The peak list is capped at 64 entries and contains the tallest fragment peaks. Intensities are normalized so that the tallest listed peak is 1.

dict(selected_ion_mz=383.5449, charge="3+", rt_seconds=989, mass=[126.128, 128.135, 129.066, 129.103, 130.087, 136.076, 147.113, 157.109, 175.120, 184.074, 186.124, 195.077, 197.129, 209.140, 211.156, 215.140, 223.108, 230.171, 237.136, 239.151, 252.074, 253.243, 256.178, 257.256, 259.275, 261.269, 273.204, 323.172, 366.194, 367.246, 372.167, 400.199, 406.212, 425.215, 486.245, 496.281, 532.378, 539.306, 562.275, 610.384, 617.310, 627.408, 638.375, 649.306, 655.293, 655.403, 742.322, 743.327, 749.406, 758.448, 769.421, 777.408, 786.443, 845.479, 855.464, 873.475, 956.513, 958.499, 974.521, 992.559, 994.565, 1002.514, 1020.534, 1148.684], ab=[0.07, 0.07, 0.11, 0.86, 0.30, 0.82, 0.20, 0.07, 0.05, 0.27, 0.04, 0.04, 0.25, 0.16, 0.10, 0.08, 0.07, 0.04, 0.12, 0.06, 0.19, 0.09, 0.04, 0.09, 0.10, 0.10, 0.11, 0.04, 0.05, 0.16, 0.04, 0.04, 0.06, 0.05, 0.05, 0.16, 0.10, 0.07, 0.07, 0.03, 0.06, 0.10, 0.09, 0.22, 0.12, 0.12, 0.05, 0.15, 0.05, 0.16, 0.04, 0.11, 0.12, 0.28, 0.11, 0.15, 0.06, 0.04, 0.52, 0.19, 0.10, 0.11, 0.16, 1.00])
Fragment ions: 129.103 is y1-H2O | 130.087 is y1-NH3 | 147.113 is y1 | 239.151 is b2-NH3 | 256.178 is b2 | 539.306 is b5-NH3 | 627.408 is a6 | 638.375 is b6-NH3 | 655.403 is b6 | 758.448 is a7 | 769.421 is b7-NH3 | 786.443 is b7 | 845.479 is a8 | 855.464 is b8-H2O | 873.475 is b8 | 974.521 is a9 | 1002.514 is b9
Possible sequences:
  RVRSGVMSEK (confident)
Elemental formula: C46H85N17O15S
Error: -0.3 ppm
Share of listed intensity explained: 35%
Cleavages seen: 5 of 9
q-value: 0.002
Protein match: H/ACA ribonucleoprotein complex subunit DKC1 (DKC1, O60832)
Taxon: Homo sapiens
Measured neutral mass: 1147.613 Da

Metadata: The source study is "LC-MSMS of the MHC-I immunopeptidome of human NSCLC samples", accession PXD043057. Species of origin: Homo sapiens. Experimental condition: material: lung tumor tissue; clinical group: non-small cell lung carcinoma; extract: MHC class I immunoprecipitation (W6/32), eluted peptides. No protease digestion was performed before the peptides were measured. The instrument in this experiment was orbitrap.